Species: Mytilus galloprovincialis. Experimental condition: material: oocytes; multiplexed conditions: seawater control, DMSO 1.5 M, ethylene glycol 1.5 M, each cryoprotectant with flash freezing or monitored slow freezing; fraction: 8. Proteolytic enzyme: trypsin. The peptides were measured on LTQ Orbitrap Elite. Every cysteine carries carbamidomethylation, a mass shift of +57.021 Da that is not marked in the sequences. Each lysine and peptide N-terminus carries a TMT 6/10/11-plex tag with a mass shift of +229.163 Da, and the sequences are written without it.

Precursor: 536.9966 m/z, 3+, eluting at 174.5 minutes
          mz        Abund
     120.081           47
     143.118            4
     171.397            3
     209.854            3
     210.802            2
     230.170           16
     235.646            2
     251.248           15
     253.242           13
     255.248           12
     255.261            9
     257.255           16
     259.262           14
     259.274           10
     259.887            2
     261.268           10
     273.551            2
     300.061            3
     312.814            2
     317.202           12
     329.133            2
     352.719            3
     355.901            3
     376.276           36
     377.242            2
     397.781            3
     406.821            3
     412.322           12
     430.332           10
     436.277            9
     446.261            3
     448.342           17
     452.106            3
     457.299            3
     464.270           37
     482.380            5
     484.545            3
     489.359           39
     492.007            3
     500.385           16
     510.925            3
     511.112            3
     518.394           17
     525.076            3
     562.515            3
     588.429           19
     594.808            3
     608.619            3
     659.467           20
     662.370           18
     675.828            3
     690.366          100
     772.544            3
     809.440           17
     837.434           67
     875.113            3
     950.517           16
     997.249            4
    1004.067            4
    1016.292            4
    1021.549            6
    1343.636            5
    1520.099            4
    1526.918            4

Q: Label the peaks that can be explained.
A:
  376.28 y1 +K
  489.36 y2 +I
  588.43 y3 +V
  659.47 y4 +A
  772.54 y5 +L
  317.20 b1 +S
  464.27 b2 +F
  690.37 b4 +PE
  837.43 b5 +F
  950.52 b6 +L
  1021.55 b7 +A
  446.26 b2-H2O
  436.28 a2
  662.37 a4
  809.44 a5
  120.08 F immonium
  230.17 intact tag

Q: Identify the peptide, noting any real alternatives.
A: {"SFPEFLAVIK": 0.99}

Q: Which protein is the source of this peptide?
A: Carbohydrate sulfotransferase (MGAL_10B028926, A0A8B6FW32), residues 216 to 225 (not unique: other genes encoding it, 1).

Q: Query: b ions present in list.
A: b1, b2, b4, b5, b6 and b7.

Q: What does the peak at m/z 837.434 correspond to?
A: The peak at m/z 837.434 belongs to b5, i.e. the first 5 residues (SFPEF), charge 1+.

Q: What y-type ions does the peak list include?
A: y1, y2, y3, y4 and y5.